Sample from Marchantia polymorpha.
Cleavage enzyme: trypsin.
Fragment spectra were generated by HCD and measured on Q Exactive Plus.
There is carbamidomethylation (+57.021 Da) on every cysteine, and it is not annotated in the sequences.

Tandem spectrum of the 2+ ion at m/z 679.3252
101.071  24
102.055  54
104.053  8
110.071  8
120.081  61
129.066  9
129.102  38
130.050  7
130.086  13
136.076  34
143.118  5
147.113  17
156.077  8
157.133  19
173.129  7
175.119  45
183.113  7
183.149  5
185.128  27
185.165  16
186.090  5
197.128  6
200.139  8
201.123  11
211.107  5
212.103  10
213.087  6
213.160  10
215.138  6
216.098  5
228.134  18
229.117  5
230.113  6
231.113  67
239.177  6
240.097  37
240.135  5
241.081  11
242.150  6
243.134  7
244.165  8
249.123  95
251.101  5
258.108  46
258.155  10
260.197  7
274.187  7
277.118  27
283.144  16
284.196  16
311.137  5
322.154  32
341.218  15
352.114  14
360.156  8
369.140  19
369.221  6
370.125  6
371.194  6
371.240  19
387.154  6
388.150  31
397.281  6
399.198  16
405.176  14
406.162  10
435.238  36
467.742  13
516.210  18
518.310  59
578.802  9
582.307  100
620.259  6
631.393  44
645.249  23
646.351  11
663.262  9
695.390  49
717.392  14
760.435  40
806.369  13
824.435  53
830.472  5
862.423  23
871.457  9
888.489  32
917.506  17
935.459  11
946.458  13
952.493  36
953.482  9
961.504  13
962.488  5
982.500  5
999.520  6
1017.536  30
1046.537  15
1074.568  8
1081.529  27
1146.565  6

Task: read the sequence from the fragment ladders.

A neutral mass of 1356.636 Da follows from the precursor at m/z 679.3252 with charge 2+.

Reading the y ions from the C-terminus, with water plus a proton (19.018) as the start:
y1 175.119: +156.101 = R
y2 322.154: +147.035 = M(+15.99)
y3 435.238: +113.084 = L/I
y4 582.307: +147.069 = F
y5 695.390: +113.083 = L/I
y6 824.435: +129.045 = E
y7 952.493: +128.058 = Q
y8 1081.529: +129.036 = E
Delta mass, final y ion to intact peptide (MH+): 276.11 = a mass that would fit E + F

The b ions, taken from the N-terminus, build up from a proton (1.007):
b2 277.118: +276.111 = a mass that would fit E + F
b3 406.162: +129.044 = E
b5 663.262: +257.100 = a mass that would fit A + W, or C(+57.02) + P, or E + Q

What the steps support is [276.111 Da]EQELFLM(ox)R; they leave the rest open. L stands for leucine or isoleucine, which have the same mass.

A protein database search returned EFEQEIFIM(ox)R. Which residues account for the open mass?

276.111 = EF (calculated 276.111)
Calculated mass 1356.638 Da; observed 1356.636 Da.

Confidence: 99%
Assigned peaks:
imm(Q): 101.071
a(1): 102.055
imm(M): 104.053
imm(F): 120.081
y(1): 175.119
a(2): 249.123
y(2)-CH4SO: 258.155
b(2): 277.118
y(2): 322.154
int EQE-H2O: 369.140
int QEI: 371.194
y(3)-CH4SO: 371.240
int EQE: 387.154
b(3)-H2O: 388.150
int FEQ: 405.176
b(3): 406.162
y(3): 435.238
y(7)-H2O++: 467.742
b(4)-H2O: 516.210
y(4)-CH4SO: 518.310
y(4): 582.307
y(5)-CH4SO: 631.393
b(5)-H2O: 645.249
b(5): 663.262
y(5): 695.390
y(6)-CH4SO: 760.435
y(6): 824.435
y(7)-CH4SO: 888.489
y(7)-NH3: 935.459
y(7): 952.493
y(8)-CH4SO: 1017.536
y(8): 1081.529